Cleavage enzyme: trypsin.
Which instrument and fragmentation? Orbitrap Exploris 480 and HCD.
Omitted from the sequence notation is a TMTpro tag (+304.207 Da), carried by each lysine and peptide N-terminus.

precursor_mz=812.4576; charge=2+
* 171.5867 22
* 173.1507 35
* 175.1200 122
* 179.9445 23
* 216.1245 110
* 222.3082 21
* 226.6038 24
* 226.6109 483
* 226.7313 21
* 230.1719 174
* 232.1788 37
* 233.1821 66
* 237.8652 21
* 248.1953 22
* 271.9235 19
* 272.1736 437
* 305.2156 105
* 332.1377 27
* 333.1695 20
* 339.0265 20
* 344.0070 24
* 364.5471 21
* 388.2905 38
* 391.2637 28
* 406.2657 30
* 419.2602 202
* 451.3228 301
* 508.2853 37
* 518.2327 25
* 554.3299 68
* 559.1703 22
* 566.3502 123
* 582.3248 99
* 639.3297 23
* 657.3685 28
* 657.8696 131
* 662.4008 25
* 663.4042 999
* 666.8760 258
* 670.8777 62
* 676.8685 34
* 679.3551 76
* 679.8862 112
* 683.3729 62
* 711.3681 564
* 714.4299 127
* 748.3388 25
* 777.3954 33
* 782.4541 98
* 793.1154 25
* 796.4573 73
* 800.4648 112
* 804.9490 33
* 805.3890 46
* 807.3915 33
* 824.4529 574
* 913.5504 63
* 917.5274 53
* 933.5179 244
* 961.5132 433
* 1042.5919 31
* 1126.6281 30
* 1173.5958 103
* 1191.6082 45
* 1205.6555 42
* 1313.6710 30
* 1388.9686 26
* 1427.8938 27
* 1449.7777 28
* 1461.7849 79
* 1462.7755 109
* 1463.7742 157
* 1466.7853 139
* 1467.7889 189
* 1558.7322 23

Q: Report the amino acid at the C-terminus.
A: The residue is lysine (K).

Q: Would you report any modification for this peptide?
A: Nope.

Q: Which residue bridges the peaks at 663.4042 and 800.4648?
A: The peaks are 137.0606 apart, matching histidine (H) with residue mass 137.0589.

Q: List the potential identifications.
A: NYELHPDK (confidence 99%)

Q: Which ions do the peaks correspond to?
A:
- 305.2156: intact tag
- 391.2637: a1
- 419.2602: b1
- 451.3228: y1
- 554.3299: a2
- 566.3502: y2
- 582.3248: b2
- 663.4042: y3
- 683.3729: a3
- 711.3681: b3
- 782.4541: y4-H2O
- 796.4573: a4
- 800.4648: y4
- 824.4529: b4
- 913.5504: y5
- 933.5179: a5
- 961.5132: b5
- 1042.5919: y6
- 1173.5958: b7
- 1205.6555: y7

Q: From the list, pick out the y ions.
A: y1, y2, y3, y4, y5, y6 and y7.

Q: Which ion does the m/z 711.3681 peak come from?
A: The peak at m/z 711.3681 belongs to b3, i.e. the first 3 residues (NYE), charge 1+.